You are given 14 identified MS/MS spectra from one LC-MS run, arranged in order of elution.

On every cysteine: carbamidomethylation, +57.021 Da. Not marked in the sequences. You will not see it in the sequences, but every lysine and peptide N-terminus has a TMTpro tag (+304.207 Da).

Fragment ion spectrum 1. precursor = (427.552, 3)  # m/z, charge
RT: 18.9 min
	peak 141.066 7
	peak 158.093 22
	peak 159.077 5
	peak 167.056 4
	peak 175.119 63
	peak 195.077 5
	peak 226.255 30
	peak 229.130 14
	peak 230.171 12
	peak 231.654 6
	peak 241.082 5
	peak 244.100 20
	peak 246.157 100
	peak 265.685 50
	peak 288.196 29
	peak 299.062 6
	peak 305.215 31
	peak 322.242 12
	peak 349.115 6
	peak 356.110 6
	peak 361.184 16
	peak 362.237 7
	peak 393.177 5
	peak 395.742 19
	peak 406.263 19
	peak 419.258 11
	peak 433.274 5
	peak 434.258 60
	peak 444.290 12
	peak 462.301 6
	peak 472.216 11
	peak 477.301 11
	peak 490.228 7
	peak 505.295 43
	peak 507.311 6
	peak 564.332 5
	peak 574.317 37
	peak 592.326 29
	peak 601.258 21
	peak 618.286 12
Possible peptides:
  EASAQEDAR	very strong, 99%
Peaks accounted for:
175.12,y1
246.16,y2
361.18,y3
490.23,y4
618.29,y5
434.26,b1
505.30,b2
592.33,b3
158.09,y1-NH3
229.13,y2-NH3
472.22,y4-H2O
601.26,y5-NH3
574.32,b3-H2O
406.26,a1
477.30,a2
564.33,a3
141.07,int(AS-H2O)
159.08,int(AS)
305.22,whole tag

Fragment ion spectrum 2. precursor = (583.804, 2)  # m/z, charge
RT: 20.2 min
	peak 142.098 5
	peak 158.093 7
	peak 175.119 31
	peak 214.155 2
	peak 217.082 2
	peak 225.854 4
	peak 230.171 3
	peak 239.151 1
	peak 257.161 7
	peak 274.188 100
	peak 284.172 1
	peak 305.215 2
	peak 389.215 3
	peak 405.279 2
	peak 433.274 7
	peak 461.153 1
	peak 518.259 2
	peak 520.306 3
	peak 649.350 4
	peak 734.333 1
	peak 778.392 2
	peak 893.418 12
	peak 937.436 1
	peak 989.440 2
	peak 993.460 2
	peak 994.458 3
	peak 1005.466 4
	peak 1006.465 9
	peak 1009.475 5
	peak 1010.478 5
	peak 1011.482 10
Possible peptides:
  QSEEDVR	very strong, 99%
Peaks accounted for:
175.12,y1
274.19,y2
389.22,y3
518.26,y4
734.33,y6
433.27,b1
520.31,b2
649.35,b3
778.39,b4
893.42,b5
158.09,y1-NH3
257.16,y2-NH3
405.28,a1
217.08,int(SE)
461.15,int(SEED)
305.22,whole tag

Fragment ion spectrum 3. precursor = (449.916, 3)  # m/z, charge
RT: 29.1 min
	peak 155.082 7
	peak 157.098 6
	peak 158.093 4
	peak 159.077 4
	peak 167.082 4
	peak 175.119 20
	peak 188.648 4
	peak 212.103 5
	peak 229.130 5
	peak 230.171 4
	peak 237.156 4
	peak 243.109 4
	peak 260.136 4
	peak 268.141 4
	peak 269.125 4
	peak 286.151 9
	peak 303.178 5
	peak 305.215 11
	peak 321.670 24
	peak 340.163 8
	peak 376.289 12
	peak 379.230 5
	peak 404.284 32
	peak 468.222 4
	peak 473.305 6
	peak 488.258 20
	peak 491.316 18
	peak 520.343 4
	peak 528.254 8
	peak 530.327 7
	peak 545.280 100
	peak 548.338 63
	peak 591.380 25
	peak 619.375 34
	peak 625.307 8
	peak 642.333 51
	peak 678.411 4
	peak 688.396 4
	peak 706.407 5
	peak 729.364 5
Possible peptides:
  VSGASPGGQQR	very strong, 99%
Peaks accounted for:
175.12,y1
303.18,y2
488.26,y4
545.28,y5
642.33,y6
321.67,y6++
729.36,y7
404.28,b1
491.32,b2
548.34,b3
619.38,b4
706.41,b5
158.09,y1-NH3
286.15,y2-NH3
528.25,y5-NH3
625.31,y6-NH3
473.31,b2-H2O
530.33,b3-H2O
688.40,b5-H2O
376.29,a1
520.34,a3
591.38,a4
678.41,a5
155.08,int(PG)
159.08,int(AS)
212.10,int(PGG)
243.11,int(GGQ)
340.16,int(PGGQ)
468.22,int(PGGQQ)
305.22,whole tag

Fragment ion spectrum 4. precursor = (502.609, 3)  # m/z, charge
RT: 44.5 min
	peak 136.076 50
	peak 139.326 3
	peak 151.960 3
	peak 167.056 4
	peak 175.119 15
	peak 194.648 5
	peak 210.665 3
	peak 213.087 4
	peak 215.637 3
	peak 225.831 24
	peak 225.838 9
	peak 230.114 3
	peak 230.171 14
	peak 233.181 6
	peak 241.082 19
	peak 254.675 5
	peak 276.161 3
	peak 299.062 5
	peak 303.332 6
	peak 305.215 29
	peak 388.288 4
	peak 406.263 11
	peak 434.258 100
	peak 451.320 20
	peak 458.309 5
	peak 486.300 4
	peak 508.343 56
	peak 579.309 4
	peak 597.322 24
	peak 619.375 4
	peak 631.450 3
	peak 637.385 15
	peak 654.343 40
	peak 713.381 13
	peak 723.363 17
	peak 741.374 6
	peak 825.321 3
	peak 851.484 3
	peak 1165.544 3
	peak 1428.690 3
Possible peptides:
  EYGSQEGK	very strong, 99%
Peaks accounted for:
451.32,y1
508.34,y2
254.68,y2++
637.39,y3
434.26,b1
597.32,b2
654.34,b3
741.37,b4
619.38,y3-H2O
579.31,b2-H2O
723.36,b4-H2O
406.26,a1
713.38,a4
136.08,imm(Y)
305.22,whole tag

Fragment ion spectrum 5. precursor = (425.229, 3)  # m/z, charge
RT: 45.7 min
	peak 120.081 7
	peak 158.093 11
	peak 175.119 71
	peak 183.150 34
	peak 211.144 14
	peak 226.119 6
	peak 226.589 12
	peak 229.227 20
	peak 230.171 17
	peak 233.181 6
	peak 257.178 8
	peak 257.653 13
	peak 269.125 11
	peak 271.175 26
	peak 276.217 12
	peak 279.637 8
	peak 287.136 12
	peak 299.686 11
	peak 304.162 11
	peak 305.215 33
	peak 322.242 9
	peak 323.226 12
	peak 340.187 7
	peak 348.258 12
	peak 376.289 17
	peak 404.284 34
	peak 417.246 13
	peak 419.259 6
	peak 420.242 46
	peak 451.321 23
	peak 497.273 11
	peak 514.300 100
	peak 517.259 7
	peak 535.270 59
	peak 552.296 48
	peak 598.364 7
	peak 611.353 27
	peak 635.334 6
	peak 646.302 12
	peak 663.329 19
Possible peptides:
  DDQPPIER	very strong, 99%
Peaks accounted for:
175.12,y1
304.16,y2
417.25,y3
514.30,y4
257.65,y4++
611.35,y5
420.24,b1
535.27,b2
663.33,b3
158.09,y1-NH3
287.14,y2-NH3
497.27,y4-NH3
517.26,b2-H2O
646.30,b3-NH3
635.33,a3
183.15,int(PI-CO)
211.14,int(PI)
226.12,int(QP)
340.19,int(PIE)
305.22,whole tag

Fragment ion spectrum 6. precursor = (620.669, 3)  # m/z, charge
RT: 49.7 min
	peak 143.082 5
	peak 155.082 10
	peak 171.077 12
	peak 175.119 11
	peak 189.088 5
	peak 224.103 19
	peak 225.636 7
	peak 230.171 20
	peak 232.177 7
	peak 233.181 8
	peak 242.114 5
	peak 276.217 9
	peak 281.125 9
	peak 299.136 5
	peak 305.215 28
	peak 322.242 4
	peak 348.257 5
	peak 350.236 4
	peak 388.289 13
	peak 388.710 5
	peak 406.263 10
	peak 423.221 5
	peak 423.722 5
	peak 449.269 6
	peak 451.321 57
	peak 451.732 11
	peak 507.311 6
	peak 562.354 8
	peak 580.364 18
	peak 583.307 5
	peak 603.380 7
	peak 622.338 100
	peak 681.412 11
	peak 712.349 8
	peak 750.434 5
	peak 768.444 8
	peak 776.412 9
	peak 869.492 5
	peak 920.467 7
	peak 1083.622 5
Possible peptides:
  TTDPGSGATSTEK	very strong, 99%
Peaks accounted for:
451.32,y1
580.36,y2
681.41,y3
768.44,y4
869.49,y5
406.26,b1
507.31,b2
622.34,b3
776.41,b5
920.47,b7
562.35,y2-H2O
750.43,y4-H2O
155.08,int(PG)
171.08,int(TS-H2O)
189.09,int(TS)
224.10,int(PGS-H2O)
242.11,int(PGS)
299.14,int(PGSG)
305.22,whole tag

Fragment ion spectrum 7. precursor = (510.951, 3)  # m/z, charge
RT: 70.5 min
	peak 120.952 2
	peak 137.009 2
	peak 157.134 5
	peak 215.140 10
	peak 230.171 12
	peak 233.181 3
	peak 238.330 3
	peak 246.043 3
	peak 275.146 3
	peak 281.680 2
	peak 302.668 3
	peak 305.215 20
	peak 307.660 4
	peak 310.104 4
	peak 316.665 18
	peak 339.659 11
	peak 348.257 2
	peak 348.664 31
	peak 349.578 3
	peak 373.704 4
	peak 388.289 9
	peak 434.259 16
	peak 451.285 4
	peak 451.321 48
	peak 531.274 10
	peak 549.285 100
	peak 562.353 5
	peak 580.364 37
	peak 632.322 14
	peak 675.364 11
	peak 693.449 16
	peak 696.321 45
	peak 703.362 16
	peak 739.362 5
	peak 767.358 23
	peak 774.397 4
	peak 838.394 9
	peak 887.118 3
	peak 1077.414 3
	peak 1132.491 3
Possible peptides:
  EDM[Oxidation]AALEK	very strong, 99%
Peaks accounted for:
451.32,y1
580.36,y2
693.45,y3
434.26,b1
549.29,b2
696.32,b3
767.36,b4
838.39,b5
562.35,y2-H2O
281.68,y2-H2O++
531.27,b2-H2O
632.32,b3-CH4SO
703.36,b4-CH4SO
774.40,b5-CH4SO
739.36,a4
305.22,whole tag

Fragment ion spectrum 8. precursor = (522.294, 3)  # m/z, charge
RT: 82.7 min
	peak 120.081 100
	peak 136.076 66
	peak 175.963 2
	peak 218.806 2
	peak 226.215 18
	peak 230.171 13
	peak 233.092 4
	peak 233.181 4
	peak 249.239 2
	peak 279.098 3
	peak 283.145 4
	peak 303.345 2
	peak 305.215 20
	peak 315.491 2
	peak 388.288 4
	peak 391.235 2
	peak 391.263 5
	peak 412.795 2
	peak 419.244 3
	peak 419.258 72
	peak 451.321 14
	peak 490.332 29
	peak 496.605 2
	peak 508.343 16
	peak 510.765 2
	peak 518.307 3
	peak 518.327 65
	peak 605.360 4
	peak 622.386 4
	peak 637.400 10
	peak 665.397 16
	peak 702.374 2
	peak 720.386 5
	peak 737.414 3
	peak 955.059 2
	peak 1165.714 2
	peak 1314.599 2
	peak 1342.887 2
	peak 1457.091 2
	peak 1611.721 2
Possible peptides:
  NVFYDNGK	very strong, 99%
Peaks accounted for:
451.32,y1
508.34,y2
622.39,y3
737.41,y4
419.26,b1
518.33,b2
665.40,b3
605.36,y3-NH3
720.39,y4-NH3
391.26,a1
490.33,a2
637.40,a3
279.10,int(YD)
120.08,imm(F)
136.08,imm(Y)
305.22,whole tag

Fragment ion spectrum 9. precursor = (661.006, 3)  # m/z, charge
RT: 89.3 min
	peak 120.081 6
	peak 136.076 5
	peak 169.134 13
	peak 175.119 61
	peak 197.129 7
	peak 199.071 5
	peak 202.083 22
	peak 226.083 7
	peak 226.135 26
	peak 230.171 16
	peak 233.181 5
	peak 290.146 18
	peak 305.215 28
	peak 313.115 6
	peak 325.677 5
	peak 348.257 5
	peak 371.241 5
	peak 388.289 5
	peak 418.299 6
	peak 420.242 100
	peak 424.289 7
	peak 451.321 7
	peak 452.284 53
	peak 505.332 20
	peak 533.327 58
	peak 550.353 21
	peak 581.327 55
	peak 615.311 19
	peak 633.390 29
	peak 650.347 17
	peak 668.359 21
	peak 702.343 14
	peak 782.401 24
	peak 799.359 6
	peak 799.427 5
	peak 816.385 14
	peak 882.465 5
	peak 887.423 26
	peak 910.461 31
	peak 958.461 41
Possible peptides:
  FESNQLAANSPVEDR	very strong, 99%
Peaks accounted for:
175.12,y1
290.15,y2
615.31,y5
702.34,y6
816.39,y7
887.42,y8
958.46,y9
452.28,b1
581.33,b2
668.36,b3
782.40,b4
910.46,b5
799.36,y7-NH3
650.35,b3-H2O
424.29,a1
882.47,a5
169.13,int(PV-CO)
197.13,int(PV)
202.08,int(SN)
120.08,imm(F)
305.22,whole tag

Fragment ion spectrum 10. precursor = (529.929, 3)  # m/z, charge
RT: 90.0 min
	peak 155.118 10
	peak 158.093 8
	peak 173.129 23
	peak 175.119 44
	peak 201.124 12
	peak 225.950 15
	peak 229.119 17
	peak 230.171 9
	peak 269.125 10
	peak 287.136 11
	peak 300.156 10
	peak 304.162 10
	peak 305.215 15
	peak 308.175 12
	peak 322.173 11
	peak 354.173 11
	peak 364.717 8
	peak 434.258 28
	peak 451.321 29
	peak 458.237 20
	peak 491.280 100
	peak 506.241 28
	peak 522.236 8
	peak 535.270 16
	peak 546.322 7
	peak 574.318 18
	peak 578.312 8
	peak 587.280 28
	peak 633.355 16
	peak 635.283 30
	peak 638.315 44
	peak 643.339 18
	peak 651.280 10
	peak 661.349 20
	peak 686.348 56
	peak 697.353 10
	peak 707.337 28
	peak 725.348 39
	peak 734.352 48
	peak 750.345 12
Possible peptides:
  EGM[Oxidation]SIVEAM[Oxidation]ER	very strong, 99%
Peaks accounted for:
175.12,y1
304.16,y2
522.24,y4
651.28,y5
750.35,y6
434.26,b1
491.28,b2
638.32,b3
725.35,b4
158.09,y1-NH3
287.14,y2-NH3
458.24,y4-CH4SO
587.28,y5-CH4SO
686.35,y6-CH4SO
574.32,b3-CH4SO
661.35,b4-CH4SO
707.34,b4-H2O
697.35,a4
300.16,int(VEA)
305.22,whole tag

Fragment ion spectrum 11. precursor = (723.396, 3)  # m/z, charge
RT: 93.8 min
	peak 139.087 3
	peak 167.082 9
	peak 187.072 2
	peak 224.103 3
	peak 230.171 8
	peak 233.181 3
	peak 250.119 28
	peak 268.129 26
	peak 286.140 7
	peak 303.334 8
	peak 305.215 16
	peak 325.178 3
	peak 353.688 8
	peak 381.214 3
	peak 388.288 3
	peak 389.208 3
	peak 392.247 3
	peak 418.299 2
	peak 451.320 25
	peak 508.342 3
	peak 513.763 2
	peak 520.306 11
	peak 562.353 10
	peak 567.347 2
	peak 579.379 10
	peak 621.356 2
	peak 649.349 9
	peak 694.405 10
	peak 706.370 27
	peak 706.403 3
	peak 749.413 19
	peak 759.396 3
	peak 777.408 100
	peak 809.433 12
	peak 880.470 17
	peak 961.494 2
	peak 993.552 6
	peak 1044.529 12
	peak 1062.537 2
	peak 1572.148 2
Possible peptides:
  SQEGAPSTLLADDQK	very strong, 99%
Peaks accounted for:
451.32,y1
579.38,y2
694.41,y3
809.43,y4
880.47,y5
993.55,y6
392.25,b1
520.31,b2
649.35,b3
706.37,b4
777.41,b5
961.49,b7
1062.54,b8
562.35,y2-NH3
759.40,b5-H2O
1044.53,b8-H2O
621.36,a3
749.41,a5
187.07,int(EG)
268.13,int(PST-H2O)
286.14,int(PST)
305.22,whole tag

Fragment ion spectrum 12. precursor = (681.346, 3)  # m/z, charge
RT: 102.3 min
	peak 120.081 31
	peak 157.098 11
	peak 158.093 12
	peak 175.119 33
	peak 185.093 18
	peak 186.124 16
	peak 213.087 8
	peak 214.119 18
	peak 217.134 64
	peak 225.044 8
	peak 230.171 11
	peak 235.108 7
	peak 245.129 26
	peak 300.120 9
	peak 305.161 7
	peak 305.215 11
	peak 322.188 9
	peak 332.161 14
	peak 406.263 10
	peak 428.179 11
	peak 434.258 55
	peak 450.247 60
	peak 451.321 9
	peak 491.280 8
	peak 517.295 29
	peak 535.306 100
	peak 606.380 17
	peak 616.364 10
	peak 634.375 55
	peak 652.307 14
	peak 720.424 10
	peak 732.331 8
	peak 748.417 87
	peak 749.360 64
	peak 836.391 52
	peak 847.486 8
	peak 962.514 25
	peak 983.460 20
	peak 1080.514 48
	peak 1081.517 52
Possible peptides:
  ETVNVDPFSPSDQFR	very strong, 99%
Peaks accounted for:
175.12,y1
322.19,y2
450.25,y3
652.31,y5
749.36,y6
836.39,y7
983.46,y8
1080.51,y9
434.26,b1
535.31,b2
634.38,b3
748.42,b4
847.49,b5
962.51,b6
158.09,y1-NH3
305.16,y2-NH3
732.33,y6-NH3
517.30,b2-H2O
616.36,b3-H2O
406.26,a1
606.38,a3
720.42,a4
157.10,int(SP-CO)
185.09,int(SP)
186.12,int(VN-CO)
213.09,int(DP)
214.12,int(VN)
217.13,int(PF-CO)
235.11,int(FS)
245.13,int(PF)
300.12,int(PSD)
332.16,int(PFS)
428.18,int(PSDQ)
120.08,imm(F)
305.22,whole tag
1081.52,y9 isotope

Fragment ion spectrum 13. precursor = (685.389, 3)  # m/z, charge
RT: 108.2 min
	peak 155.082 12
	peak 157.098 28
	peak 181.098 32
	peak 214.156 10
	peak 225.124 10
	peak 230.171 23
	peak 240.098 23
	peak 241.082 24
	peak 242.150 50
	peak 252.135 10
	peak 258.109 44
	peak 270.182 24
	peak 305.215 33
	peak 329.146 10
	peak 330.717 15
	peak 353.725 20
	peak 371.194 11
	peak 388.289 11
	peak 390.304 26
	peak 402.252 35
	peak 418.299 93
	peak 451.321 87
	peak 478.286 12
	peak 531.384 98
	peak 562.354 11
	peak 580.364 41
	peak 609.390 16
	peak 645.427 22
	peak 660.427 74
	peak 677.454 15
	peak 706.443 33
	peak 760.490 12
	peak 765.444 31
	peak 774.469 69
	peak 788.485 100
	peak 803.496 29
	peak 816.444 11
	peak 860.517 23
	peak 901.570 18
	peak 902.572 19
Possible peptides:
  LLEQLQEMGQEK	very strong, 99%
Peaks accounted for:
451.32,y1
580.36,y2
765.44,y4
418.30,b1
531.38,b2
660.43,b3
788.49,b4
901.57,b5
562.35,y2-H2O
390.30,a1
760.49,a4
214.16,int(QL-CO)
240.10,int(EQ-H2O)
242.15,int(QL)
258.11,int(EQ)
371.19,int(LEQ)
305.22,whole tag
902.57,b5 isotope

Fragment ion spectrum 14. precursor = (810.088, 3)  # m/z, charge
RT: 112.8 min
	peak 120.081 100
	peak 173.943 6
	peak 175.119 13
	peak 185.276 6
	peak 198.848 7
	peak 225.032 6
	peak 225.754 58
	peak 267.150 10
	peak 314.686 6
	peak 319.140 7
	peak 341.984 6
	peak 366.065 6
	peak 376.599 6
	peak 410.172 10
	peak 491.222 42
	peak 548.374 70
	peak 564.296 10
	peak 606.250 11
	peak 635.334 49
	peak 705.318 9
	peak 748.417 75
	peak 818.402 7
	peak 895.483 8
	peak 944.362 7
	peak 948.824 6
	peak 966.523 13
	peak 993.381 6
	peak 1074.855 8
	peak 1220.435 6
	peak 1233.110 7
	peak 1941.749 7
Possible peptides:
  GDSALFAVNGFNILVDGGSDR	very strong, 99%
Peaks accounted for:
175.12,y1
491.22,y5
606.25,y6
705.32,y7
818.40,y8
564.30,b3
635.33,b4
748.42,b5
895.48,b6
966.52,b7
319.14,int(NGF)
120.08,imm(F)

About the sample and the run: Sample origin: Rattus norvegicus. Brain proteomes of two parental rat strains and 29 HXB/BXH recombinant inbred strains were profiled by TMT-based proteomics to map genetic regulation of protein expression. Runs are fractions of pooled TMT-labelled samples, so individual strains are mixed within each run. Sample details: material: whole brain. Digest: trypsin. Spectra were acquired by HCD fragmentation; the instrument was Orbitrap Fusion.